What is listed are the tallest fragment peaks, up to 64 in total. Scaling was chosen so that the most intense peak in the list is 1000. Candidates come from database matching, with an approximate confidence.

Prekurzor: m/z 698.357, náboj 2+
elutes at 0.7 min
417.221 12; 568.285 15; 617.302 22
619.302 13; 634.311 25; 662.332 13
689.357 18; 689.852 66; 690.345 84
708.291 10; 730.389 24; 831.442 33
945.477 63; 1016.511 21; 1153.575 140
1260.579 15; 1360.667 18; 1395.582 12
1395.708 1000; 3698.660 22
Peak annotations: y3+ +NQR (417.22); y5+ +AE (617.30); y6+ +L (730.39); y7+ +T (831.44); y8+ +N (945.48); y9+ +A (1016.51); y10+ +H (1153.58); y11++ +N (634.31); y10-H2O++ (568.29); precursor-H2O++ (689.36); precursor-NH3++ (689.85); precursor+ (1395.71)
Shortlist:
#1 KNHANTLAENQR (very strong, 99%)
Formula: C56H94N22O20 | Backbone bonds with an ion: 8 of 11 | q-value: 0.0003 | Neutral mass: 1394.699 Da

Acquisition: The sample analysed here came from Adineta vaga. Experimental condition: material: whole animal soluble protein extract. Protease used: trypsin. Run on timsTOF Pro.